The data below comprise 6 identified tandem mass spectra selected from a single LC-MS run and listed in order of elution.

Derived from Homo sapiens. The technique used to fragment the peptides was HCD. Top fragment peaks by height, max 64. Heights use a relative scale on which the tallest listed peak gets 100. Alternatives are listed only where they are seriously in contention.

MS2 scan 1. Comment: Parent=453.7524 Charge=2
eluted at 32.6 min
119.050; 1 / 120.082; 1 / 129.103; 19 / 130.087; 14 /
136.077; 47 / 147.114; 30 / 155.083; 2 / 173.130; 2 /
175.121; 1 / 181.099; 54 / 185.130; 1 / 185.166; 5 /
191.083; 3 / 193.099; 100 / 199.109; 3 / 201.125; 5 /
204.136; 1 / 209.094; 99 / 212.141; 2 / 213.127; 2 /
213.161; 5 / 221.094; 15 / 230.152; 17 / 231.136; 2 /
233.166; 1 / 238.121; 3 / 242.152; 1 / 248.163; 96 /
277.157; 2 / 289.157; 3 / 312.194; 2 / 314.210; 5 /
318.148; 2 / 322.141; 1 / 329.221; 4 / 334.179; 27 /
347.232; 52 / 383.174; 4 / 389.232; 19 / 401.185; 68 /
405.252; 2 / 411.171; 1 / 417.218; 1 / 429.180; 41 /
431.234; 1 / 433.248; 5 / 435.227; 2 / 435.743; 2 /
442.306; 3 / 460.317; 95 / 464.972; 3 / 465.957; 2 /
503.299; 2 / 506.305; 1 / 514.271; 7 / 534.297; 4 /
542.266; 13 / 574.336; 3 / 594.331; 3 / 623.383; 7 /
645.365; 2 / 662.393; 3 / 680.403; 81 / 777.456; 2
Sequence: Q[+0.9840]PGYLVTK
Confidence: 99%
Formula: C42H67N9O13; Explained intensity: 82%; Residues the ladder does not order: none
Fragment matches:
129.103: y1-H2O
130.087: y1-NH3
136.077: Imm-Y
147.114: y1
155.083: internal PG
173.130: internal VT-CO
185.166: internal LV-CO
193.099: internal GY-CO
199.109: a2
201.125: internal VT
209.094: b2-H2O
213.161: internal LV
221.094: internal GY
230.152: y2-H2O
231.136: y2-NH3
248.163: y2
277.157: internal YL
312.194: y5^2+
314.210: internal LVT
318.148: internal PGY
329.221: y3-H2O
334.179: internal GYL
347.232: y3
389.232: y7^2+
429.180: b4-H2O
431.234: internal PGYL
433.248: internal GYLV
442.306: y4-H2O
460.317: y4
542.266: b5-H2O
623.383: y5
662.393: y6-H2O
680.403: y6
777.456: y7

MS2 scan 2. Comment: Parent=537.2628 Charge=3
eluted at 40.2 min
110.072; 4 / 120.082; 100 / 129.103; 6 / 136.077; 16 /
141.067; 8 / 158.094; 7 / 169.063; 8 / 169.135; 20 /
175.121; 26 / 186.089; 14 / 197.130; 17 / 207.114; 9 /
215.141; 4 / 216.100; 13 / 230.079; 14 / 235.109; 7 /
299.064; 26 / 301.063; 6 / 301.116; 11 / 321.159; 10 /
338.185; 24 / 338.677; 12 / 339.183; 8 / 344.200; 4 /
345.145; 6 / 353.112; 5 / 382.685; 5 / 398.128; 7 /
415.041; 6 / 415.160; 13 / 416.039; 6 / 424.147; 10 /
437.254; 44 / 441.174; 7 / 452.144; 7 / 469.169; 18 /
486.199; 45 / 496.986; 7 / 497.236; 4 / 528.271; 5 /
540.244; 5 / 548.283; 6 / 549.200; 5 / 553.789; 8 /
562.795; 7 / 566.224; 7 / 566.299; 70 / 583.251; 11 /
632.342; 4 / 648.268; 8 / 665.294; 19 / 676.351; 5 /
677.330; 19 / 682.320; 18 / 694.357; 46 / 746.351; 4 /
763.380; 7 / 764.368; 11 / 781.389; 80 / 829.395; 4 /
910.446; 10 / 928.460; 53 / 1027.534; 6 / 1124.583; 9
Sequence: ANDNAPVFSQEVYR
Confidence: 99%
Formula: C70H104N20O24; Explained intensity: 85%; Residues the ladder does not order: A1-N2
Fragment matches:
120.082: Imm-F
136.077: Imm-Y
158.094: a2
169.063: b2-NH3
169.135: internal PV-CO
175.121: y1
186.089: b2
197.130: internal PV
207.114: internal FS-CO
216.100: internal SQ
230.079: internal ND
235.109: internal FS
301.116: b3
321.159: y2-NH3
338.185: y2
338.677: y5-H2O^2+
344.200: internal PVF
345.145: internal SQE
382.685: y6-NH3^2+
415.160: b4
437.254: y3
469.169: b5-NH3
486.199: b5
548.283: y4-H2O
553.789: y9-H2O^2+
562.795: y9^2+
566.224: b6-NH3
566.299: y4
583.251: b6
665.294: b7-NH3
676.351: y5-H2O
677.330: y5-NH3
682.320: b7
694.357: y5
763.380: y6-H2O
764.368: y6-NH3
781.389: y6
829.395: b8
910.446: y7-H2O
928.460: y7
1027.534: y8
1124.583: y9

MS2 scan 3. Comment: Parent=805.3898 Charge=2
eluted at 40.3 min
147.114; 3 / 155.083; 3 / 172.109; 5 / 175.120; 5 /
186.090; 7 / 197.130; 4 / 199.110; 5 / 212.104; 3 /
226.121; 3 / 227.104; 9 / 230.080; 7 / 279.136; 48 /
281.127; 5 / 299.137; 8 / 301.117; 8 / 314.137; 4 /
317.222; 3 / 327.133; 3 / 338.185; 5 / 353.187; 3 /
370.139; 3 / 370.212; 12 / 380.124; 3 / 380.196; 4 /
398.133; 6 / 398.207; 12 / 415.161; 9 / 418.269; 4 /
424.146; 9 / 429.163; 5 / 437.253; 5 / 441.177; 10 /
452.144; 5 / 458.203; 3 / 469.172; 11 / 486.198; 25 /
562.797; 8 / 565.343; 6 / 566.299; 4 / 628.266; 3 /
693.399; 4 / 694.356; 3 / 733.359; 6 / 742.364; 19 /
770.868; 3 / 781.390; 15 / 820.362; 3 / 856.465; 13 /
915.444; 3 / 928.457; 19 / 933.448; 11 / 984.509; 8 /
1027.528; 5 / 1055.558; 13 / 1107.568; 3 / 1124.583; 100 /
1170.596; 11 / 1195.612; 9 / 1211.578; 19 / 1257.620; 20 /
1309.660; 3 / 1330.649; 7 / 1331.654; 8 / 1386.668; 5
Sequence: ANDNAPVFSQEVYR
Confidence: 99%
Formula: C70H104N20O24; Explained intensity: 44%; Residues the ladder does not order: A1-N2
Fragment matches:
175.120: y1
186.090: b2
197.130: internal PV
230.080: internal ND
301.117: b3
338.185: y2
398.133: b4-NH3
415.161: b4
437.253: y3
458.203: a5
469.172: b5-NH3
486.198: b5
562.797: y9^2+
566.299: y4
694.356: y5
781.390: y6
928.457: y7
1027.528: y8
1107.568: y9-NH3
1124.583: y9
1195.612: y10
1309.660: y11

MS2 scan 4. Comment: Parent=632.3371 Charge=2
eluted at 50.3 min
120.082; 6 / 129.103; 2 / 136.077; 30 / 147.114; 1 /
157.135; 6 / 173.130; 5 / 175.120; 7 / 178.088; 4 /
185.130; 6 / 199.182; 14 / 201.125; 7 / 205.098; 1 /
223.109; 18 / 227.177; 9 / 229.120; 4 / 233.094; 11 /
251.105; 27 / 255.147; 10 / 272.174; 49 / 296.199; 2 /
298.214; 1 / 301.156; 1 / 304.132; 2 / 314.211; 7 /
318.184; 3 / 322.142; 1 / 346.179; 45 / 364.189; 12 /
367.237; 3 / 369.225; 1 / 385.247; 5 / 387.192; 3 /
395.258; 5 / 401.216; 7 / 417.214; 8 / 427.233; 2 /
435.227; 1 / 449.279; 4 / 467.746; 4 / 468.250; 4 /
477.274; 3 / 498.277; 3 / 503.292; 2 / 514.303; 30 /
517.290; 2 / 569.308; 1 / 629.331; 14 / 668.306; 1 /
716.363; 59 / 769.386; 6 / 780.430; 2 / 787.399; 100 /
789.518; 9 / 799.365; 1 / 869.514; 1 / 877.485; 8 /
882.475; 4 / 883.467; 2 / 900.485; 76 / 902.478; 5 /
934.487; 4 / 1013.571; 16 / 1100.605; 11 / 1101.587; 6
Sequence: YSILASDLEPR
Confidence: 99%
Formula: C56H90N14O19; Explained intensity: 86%; Residues the ladder does not order: none
Fragment matches:
136.077: Imm-Y
157.135: internal LA-CO
173.130: internal SI-CO
175.120: y1
185.130: internal LA
199.182: internal IL-CO
201.125: internal SI
223.109: a2
227.177: internal IL
229.120: internal DL
233.094: b2-H2O
251.105: b2
255.147: y2-NH3
272.174: y2
296.199: internal SIL-H2O
298.214: internal ILA
314.211: internal SIL
346.179: b3-H2O
364.189: b3
385.247: internal SILA
387.192: internal LASD
401.216: y3
449.279: a4
477.274: b4
514.303: y4
629.331: y5
716.363: y6
769.386: y7-H2O
787.399: y7
882.475: y8-H2O
883.467: y8-NH3
900.485: y8
1013.571: y9
1100.605: y10

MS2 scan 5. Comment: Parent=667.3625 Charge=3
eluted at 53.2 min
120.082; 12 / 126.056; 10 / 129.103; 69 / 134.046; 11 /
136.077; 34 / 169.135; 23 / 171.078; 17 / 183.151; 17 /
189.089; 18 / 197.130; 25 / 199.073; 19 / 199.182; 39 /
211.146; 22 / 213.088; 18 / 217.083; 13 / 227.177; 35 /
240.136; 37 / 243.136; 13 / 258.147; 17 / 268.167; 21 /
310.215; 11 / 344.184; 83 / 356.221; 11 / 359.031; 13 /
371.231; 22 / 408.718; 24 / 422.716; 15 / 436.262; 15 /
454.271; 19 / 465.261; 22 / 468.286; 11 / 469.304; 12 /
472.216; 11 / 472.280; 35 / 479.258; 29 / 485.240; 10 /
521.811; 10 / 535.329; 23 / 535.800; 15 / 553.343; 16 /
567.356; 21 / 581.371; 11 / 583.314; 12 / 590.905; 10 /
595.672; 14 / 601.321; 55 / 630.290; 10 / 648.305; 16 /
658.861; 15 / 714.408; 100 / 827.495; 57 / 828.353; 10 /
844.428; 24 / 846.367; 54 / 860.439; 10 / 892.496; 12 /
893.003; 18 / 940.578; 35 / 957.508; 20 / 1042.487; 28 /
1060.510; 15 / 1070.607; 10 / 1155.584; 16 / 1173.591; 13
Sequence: ESPDGSKYPVLLLEKPLD
Confidence: 90%
Formula: C91H146N20O30; Explained intensity: 68%; Residues the ladder does not order: E1-S2, P3-V10, P16-L17
Fragment matches:
134.046: y1
136.077: Imm-Y
169.135: internal PV-CO
183.151: internal PL-CO
189.089: a2
197.130: internal PV
199.073: b2-H2O
199.182: internal LL-CO
211.146: internal PL
213.088: internal PD
217.083: b2
227.177: internal LL
240.136: internal EK-H2O
243.136: internal LE
258.147: internal EK
310.215: internal PVL
344.184: y3
356.221: internal LLE
371.231: internal LEK
454.271: y4-H2O
468.286: internal LEKP
469.304: internal LLLE
472.216: b9-H2O^2+
472.280: y4
485.240: internal PDGSK
583.314: y5-H2O
601.321: y5
648.305: internal PDGSKY
714.408: y6
827.495: y7
846.367: b8-H2O
892.496: y16^2+
893.003: y16^2+ isotope
940.578: y8
1042.487: b10-H2O
1060.510: b10
1155.584: b11-H2O
1173.591: b11

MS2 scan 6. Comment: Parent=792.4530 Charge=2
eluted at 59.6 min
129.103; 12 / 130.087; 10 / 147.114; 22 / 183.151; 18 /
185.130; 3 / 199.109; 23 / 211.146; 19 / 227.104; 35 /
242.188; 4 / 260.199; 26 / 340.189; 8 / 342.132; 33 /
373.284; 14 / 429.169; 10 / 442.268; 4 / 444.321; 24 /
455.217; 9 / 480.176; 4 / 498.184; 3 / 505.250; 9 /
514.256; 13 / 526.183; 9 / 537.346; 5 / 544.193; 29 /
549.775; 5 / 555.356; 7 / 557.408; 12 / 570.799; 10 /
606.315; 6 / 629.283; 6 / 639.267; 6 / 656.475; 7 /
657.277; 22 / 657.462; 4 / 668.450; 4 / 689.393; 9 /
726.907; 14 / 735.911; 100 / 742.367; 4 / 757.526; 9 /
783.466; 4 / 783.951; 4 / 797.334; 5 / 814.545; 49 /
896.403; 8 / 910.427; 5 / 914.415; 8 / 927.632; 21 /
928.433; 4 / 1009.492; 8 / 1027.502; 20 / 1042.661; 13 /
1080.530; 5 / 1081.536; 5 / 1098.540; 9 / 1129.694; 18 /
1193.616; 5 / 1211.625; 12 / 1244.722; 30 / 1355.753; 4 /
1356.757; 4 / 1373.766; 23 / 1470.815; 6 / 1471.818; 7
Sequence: IPEDSDLGTVIALIK
Confidence: 99%
Formula: C71H122N16O24; Explained intensity: 82%; Residues the ladder does not order: none
Fragment matches:
129.103: y1-H2O
130.087: y1-NH3
147.114: y1
183.151: a2
185.130: internal IA
199.109: internal PE-CO
211.146: b2
227.104: internal PE
242.188: y2-H2O
260.199: y2
340.189: b3
342.132: internal PED
373.284: y3
444.321: y4
455.217: b4
544.193: internal PEDSD
557.408: y5
629.283: a6
639.267: b6-H2O
656.475: y6
657.277: b6
726.907: y14-H2O^2+
735.911: y14^2+
757.526: y7
814.545: y8
910.427: b9-H2O
927.632: y9
928.433: b9
1009.492: b10-H2O
1027.502: b10
1042.661: y10
1129.694: y11
1193.616: b12-H2O
1211.625: b12
1244.722: y12
1355.753: y13-H2O
1356.757: y13-H2O isotope
1373.766: y13
1470.815: y14
1471.818: y14 isotope